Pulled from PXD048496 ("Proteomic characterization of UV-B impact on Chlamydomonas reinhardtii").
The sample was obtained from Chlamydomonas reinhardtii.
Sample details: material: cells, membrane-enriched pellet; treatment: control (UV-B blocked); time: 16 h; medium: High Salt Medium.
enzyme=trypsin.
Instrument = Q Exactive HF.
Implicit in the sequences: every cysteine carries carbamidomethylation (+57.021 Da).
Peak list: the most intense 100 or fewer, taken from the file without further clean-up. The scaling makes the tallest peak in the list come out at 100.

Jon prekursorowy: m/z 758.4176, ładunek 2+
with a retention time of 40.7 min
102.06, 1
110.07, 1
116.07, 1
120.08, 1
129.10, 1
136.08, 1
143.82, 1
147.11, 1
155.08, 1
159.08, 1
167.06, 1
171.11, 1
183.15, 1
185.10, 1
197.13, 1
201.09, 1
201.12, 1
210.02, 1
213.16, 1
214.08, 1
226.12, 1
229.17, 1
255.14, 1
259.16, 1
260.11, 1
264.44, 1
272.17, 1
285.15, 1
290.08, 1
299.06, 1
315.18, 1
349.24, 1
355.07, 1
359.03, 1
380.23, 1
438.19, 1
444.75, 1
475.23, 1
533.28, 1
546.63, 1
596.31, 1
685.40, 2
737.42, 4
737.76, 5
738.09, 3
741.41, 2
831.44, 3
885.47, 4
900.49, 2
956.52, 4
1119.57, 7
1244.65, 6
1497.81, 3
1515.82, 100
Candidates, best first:
1. (fo)-RVIYAAELTAQPR, unlikely, 35%
Precursor neutral mass: 1514.821 Da
Ions assigned: {"272.17": "y2 +PR", "685.40": "y6", "885.47": "y8 +AE", "956.52": "y9 +A", "1119.57": "y10 +Y", "185.10": "b1 +(fo)-R", "831.44": "b7", "1244.65": "b11", "255.14": "y2-NH3", "380.23": "b3-NH3", "1515.82": "p", "102.06": "immonium E", "136.08": "immonium Y"}